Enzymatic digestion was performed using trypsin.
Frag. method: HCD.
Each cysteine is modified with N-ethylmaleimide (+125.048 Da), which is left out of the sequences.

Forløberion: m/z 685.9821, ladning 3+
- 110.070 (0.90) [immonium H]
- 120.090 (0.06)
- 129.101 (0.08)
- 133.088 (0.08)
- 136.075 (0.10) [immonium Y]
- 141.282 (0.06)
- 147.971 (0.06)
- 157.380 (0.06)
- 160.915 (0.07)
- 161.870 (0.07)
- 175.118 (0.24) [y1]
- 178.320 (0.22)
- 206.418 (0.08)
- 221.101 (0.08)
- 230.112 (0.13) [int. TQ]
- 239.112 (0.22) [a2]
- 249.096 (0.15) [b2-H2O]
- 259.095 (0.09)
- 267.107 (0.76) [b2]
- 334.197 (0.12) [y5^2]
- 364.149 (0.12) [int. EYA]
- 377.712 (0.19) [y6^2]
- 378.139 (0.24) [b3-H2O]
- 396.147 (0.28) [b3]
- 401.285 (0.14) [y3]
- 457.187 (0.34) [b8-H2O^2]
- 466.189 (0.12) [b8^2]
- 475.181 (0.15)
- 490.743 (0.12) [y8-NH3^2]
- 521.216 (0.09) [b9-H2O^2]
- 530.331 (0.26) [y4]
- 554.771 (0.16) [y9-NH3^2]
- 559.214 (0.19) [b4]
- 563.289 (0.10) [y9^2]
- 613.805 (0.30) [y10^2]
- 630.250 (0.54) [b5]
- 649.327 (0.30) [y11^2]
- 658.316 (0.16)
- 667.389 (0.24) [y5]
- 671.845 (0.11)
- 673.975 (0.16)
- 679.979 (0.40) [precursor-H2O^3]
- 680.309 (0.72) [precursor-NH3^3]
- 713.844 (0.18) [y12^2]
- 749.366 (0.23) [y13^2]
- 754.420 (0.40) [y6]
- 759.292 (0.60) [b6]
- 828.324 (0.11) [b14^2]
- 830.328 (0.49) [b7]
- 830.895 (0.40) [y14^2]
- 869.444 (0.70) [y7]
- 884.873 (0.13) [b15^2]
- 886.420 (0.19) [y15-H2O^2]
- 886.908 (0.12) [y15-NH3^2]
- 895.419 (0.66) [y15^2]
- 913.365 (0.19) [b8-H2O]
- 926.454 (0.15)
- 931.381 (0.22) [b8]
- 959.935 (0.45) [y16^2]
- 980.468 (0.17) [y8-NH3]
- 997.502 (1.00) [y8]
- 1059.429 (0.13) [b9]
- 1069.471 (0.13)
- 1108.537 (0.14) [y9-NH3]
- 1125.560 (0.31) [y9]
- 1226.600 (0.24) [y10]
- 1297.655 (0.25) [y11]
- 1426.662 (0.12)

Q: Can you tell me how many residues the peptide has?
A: The peptide is 17 residues long.

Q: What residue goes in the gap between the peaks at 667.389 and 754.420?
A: Gap of 87.031 observed, consistent with residue mass 87.032 for serine (S).

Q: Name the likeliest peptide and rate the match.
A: HEEYAEATQQDSHELLR - firm, 99%